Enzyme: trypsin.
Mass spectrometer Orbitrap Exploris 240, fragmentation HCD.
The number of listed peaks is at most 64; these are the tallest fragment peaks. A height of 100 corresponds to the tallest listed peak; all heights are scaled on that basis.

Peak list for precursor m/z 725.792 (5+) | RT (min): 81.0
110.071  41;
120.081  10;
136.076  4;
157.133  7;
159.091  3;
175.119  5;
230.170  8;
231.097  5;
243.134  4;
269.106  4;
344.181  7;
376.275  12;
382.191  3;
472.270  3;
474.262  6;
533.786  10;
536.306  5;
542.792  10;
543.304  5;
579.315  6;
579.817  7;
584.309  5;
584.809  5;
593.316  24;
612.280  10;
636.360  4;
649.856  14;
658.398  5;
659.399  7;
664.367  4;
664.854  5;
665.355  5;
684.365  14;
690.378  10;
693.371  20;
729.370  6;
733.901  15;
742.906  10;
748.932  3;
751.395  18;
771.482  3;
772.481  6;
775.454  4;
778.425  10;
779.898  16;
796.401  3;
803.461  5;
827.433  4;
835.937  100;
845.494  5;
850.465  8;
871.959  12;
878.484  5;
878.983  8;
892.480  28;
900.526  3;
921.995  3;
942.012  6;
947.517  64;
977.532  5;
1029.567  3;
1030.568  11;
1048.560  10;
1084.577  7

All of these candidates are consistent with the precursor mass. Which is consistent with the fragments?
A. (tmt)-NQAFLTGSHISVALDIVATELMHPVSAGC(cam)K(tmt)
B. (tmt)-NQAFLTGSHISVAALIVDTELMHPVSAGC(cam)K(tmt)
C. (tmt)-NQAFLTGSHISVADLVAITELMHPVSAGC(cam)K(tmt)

The peptide is (tmt)-NQAFLTGSHISVADLVAITELMHPVSAGC(cam)K(tmt) (C). b and y ions matched to peaks: 24 for A, 23 for B and 27 for C.

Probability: 99%
Fragment assignments: 835.937 b14++; 947.517 y7; 110.071 immonium H; 892.480 b15++; 593.316 b9++; 693.371 b11++; 751.395 y5; 779.898 y12++; 733.901 b12-H2O++; 649.856 b10++; 684.365 b11-H2O++; 376.275 y1; 871.959 y14++; 533.786 y8-H2O++; 1048.560 b8; 742.906 b12++; 690.378 b4; 120.081 immonium F; 542.792 y8++; 778.425 b13++; 230.170 whole tag; 850.465 y6; 344.181 internal ITE; 1084.577 y8; 729.370 y11++; 474.262 y7++; 942.012 b16++; 803.461 b5; 977.532 b17++; 665.355 y10++ M+1; 543.304 b3; 536.306 y2; 231.097 internal TE; 584.809 b9-H2O++ M+1; 584.309 b9-H2O++; 664.854 y10++; 269.106 internal MH; 664.367 y4; 243.134 internal EL; 382.191 internal LMH; 472.270 b2
Probably mixed in: (tmt)-DTVLLEELGQASGLVLER (3+, m/z 724.41): 175.119 y1; 658.398 b4; 771.482 b5; 900.526 b6; 1029.567 b7